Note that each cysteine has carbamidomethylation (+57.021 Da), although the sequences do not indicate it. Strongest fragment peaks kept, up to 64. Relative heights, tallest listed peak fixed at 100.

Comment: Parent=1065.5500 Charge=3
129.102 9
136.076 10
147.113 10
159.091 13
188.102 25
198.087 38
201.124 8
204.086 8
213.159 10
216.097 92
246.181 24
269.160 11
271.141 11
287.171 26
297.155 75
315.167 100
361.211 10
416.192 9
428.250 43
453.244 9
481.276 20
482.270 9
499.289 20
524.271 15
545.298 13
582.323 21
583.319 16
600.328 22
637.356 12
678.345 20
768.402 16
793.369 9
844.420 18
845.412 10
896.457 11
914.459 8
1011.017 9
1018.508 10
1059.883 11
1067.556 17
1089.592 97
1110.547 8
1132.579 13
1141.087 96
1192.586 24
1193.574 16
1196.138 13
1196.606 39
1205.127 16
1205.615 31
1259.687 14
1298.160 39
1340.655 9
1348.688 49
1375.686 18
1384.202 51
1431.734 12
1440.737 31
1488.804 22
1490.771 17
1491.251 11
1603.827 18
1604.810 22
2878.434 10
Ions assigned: 147.113: y(1) +K, 246.181: y(2) +V, 361.211: y(3) +D, 524.271: y(4) +Y, 637.356: y(5) +L, 1089.592: y(9), 545.298: y(9)^2, 1259.687: y(11) +GI, 1488.804: y(14) +GTA, 1603.827: y(15) +D, 1011.017: y(19)^2, 1141.087: y(21)^2 +PY, 1205.127: y(22)^2 +Q, 1298.160: y(23)^2 +W, 1348.688: y(24)^2 +T, 1384.202: y(25)^2 +A, 1440.737: y(26)^2 +L, 216.097: b(2) +NT, 315.167: b(3) +V, 428.250: b(4) +L, 499.289: b(5) +A, 600.328: b(6) +T, 914.459: b(8) +WQ, 129.102: y(1)-H2O, 1132.579: y(21)-NH3^2, 1196.606: y(22)-NH3^2, 1375.686: y(25)-NH3^2, 1431.734: y(26)-H2O^2, 198.087: b(2)-H2O, 297.155: b(3)-H2O, 481.276: b(5)-H2O, 582.323: b(6)-H2O, 583.319: b(6)-NH3, 768.402: b(7)-H2O, 896.457: b(8)-H2O, 845.412: b(15)-NH3^2, 188.102: a(2), 287.171: a(3), 1059.883: precursor-NH3^3, 201.124: internal TV, 213.159: internal VL, 416.192: internal TWQ, 453.244: internal PNLQ, 678.345: internal PYTTSK, 136.076: Imm-Y, 159.091: Imm-W
Top hit: NTVLATWQPYTTSKDGTAGIPNLQLYDVK (almost certain)
Modified residues: none
Mass error: -0.4 ppm
Explained intensity: 83%
Backbone bonds with an ion: 17 of 28
Protein's organism: Homo sapiens
Observed mass: 3193.628 Da
Residues whose order the peaks leave open: N1-T2, P9-Y10, T11-K14, G16-A18, G19-I20, P21-Q24

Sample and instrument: The sample was taken from Homo sapiens. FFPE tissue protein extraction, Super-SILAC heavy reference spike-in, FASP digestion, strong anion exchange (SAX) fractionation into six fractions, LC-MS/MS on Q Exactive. Recorded for this sample: material: prostate tissue (FFPE radical prostatectomy); extract: whole cell protein extract, SAX fractionated; method: Super-SILAC spike-in reference, Q Exactive. The peptides come from proteins digested with trypsin. These are HCD spectra.